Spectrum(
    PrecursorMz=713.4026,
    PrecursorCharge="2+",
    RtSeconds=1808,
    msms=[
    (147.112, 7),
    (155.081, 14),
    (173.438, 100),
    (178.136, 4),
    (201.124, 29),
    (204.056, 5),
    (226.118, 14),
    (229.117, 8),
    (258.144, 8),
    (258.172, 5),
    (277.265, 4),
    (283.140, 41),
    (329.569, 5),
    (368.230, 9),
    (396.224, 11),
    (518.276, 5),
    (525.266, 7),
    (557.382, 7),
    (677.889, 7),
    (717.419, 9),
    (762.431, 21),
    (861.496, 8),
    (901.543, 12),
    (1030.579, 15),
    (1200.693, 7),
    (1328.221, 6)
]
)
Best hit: (+26.02)-AGAGIEALKAELEK (85%)
Modifications: an acetaldehyde adduct on the N-terminus; Theoretical neutral mass: 1424.7875 Da; Intensity explained: 43%; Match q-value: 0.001; Protein match: Small ribosomal subunit protein uS3 (rpsC, Q18CG5); Protein's organism: Clostridioides difficile; Measured neutral mass: 1424.791 Da; Stretches of unproven order: A1-G2, A7-L8, K9-A10, E11-E13
Peak annotations: 147.11 (y1); 155.08 (b2); 226.12 (b3); 258.14 (y2-H2O); 283.14 (b4); 368.23 (a5); 396.22 (b5); 518.28 (y4); 525.27 (b6); 717.42 (y6); 901.54 (y8); 1030.58 (y9); 1200.69 (y11)

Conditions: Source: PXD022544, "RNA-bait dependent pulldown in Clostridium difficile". The sample originates from Clostridioides difficile 630. Conditions of this sample: strain: 630; material: cell lysate; extract: RNA-bait pull-down eluate (streptavidin beads). Proteolytic enzyme: trypsin. Which instrument and fragmentation? Orbitrap Fusion and HCD.